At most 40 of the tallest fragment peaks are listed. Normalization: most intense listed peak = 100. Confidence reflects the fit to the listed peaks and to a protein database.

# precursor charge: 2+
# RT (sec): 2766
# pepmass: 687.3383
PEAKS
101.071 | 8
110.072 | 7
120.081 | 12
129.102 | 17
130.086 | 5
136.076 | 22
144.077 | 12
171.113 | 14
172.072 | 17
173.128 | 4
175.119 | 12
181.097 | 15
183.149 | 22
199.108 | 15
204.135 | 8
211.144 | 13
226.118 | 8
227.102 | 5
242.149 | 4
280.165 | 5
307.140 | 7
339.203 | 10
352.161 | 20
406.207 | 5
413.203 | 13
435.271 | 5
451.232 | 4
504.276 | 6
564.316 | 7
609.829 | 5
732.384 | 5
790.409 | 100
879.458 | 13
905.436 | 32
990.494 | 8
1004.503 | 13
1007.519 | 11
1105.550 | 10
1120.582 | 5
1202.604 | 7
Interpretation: (cam)-GGPTVDPEELFR
P(correct): 0.70
Observed mass: 1372.662 Da
Fragment ions: 120.081 = immonium F, 144.077 = a2, 171.113 = int PT-CO, 172.072 = b2, 175.119 = y1, 181.097 = int PT-H2O, 199.108 = int PT, 227.102 = int PE, 352.161 = b4-H2O, 413.203 = int PTVD, 435.271 = y3, 451.232 = b5-H2O, 564.316 = y4, 790.409 = y6, 905.436 = y7, 1004.503 = y8, 1105.550 = y9, 1202.604 = y10

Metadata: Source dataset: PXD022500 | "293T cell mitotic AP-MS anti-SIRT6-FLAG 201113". Taxon: Homo sapiens. Conditions of this sample: strain: HEK293T; material: cells; treatment: paclitaxel (mitotic arrest); time: mitosis; medium: DMEM with 10% fetal bovine serum; extract: anti-FLAG immunoprecipitation, in-gel digest. The enzyme used for digestion was trypsin. Spectra were recorded on Q Exactive HF using HCD fragmentation.